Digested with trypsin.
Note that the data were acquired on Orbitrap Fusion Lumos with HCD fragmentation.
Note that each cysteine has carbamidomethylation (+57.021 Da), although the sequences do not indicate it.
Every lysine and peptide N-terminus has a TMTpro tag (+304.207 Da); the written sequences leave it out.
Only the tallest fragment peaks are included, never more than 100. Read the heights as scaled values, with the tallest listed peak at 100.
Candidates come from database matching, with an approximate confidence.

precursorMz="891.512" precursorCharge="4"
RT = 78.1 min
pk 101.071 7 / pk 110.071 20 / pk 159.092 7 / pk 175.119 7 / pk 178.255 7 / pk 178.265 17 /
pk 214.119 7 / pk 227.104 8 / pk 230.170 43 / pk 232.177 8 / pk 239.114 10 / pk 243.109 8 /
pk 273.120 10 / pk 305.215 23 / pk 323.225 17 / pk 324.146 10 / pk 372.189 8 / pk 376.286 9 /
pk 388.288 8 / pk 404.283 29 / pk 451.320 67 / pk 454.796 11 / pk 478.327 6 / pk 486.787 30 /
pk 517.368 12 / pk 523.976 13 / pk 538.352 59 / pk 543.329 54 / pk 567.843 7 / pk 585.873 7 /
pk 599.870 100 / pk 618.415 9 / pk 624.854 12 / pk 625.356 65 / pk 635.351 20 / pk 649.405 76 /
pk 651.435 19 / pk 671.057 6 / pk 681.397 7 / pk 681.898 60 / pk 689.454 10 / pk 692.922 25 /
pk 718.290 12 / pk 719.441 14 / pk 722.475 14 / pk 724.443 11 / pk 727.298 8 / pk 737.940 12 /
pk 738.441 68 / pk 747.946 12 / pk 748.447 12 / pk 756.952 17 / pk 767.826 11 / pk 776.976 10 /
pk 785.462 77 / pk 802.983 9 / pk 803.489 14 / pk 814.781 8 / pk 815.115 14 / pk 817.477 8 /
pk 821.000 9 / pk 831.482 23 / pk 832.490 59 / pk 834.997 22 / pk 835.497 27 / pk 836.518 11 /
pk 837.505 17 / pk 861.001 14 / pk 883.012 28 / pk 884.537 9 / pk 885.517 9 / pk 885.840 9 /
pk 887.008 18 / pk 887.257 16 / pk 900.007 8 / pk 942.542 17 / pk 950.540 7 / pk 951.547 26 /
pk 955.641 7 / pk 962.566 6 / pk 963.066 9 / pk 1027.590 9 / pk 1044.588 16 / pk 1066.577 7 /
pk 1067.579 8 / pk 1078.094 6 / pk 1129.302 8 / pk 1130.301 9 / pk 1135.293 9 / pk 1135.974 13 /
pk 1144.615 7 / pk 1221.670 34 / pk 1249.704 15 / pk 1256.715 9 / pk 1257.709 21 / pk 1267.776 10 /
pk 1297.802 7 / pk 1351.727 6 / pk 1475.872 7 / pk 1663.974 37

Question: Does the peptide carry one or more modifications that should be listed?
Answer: None.

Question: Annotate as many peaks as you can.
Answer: 175.119 is y1, 635.351 is y5, 1267.776 is y8, 719.441 is y10++, 1663.974 is y12, 832.490 is y12++, 883.012 is y13++, 951.547 is y14++, 1044.588 is y15++, 454.796 is b3++, 567.843 is b5++, 1249.704 is b6, 625.356 is b6++, 681.898 is b7++, 1475.872 is b8, 738.441 is b8++, 831.482 is b9++, 900.007 is b10++, 950.540 is b11++, 1130.301 is b22+++, 942.542 is y14-H2O++, 887.008 is prec-H2O++++, 887.257 is prec-NH3++++, 110.071 is H immonium, 159.092 is W immonium, 305.215 is intact tag

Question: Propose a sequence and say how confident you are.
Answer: GKNPEDLIWHTPEGISIKPLYSR
Probability correct: 0.99

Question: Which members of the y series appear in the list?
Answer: y1, y5, y8, y10, y12, y13, y14 and y15.

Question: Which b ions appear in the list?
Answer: b3, b5, b6, b7, b8, b9, b10, b11 and b22.

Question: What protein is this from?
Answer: Methylmalonyl-CoA mutase, mitochondrial (Mmut, P16332), residues 51 to 73.